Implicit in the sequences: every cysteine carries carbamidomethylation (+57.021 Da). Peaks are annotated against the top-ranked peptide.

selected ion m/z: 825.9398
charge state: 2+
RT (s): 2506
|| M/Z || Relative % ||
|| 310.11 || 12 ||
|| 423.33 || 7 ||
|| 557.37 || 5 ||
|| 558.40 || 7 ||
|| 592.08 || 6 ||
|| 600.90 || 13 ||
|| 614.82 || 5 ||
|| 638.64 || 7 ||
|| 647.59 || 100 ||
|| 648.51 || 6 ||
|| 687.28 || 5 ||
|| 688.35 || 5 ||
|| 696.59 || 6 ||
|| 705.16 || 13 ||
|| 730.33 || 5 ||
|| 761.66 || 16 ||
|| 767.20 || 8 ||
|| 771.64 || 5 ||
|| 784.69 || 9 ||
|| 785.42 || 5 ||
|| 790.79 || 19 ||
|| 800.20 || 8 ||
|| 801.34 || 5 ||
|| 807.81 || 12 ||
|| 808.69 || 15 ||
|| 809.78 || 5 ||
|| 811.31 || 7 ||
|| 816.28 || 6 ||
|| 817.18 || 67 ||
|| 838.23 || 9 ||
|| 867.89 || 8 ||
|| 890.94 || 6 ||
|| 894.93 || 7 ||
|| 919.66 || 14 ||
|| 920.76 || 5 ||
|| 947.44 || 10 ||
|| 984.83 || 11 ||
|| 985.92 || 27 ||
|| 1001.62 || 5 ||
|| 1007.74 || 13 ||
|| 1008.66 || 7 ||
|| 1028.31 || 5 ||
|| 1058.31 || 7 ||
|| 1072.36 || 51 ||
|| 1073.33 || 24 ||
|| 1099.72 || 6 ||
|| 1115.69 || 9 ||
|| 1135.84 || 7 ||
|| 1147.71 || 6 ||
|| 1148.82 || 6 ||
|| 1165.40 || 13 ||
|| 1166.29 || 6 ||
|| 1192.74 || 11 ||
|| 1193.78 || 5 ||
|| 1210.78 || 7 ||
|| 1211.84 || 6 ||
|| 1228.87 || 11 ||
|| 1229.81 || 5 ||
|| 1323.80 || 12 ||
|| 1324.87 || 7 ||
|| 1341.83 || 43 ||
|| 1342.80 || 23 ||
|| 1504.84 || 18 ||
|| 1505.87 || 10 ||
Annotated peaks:
m/z 310.11: y2+
m/z 423.33: y3+
m/z 919.66: y7+
m/z 1135.84: y9+
m/z 1192.74: y10+
m/z 647.59: y11++
m/z 705.16: y12++
m/z 761.66: y13++
m/z 1001.62: b9+
m/z 1115.69: b10+
m/z 1341.83: b12+
m/z 1504.84: b13+
m/z 1210.78: b11-H2O+
m/z 1323.80: b12-H2O+
m/z 817.18: precursor-H2O++
m/z 920.76: y7+ iso1
m/z 1193.78: y10+ iso1
m/z 1211.84: b11-H2O+ iso1
m/z 1342.80: b12+ iso1
m/z 1505.87: b13+ iso1
Putative peptide: EIDTGSELRNILYK (confidence 99%)
Mods: none; Calculated mass: 1649.8625 Da; Precursor error: +1.6 ppm; Backbone bonds with an ion: 11 of 13; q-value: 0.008; Neutral mass: 1649.865 Da

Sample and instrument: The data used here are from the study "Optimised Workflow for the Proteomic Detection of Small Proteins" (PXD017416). Derived from Bacillus subtilis subsp. subtilis str. 168. Conditions of this sample: strain: 168 trp+; material: cells (intracellular proteins); extract: Lys-C digest; method: LTQ Orbitrap Elite, CID. Dissociation method: CID. Expect fragment mass errors of up to 0.5 m/z.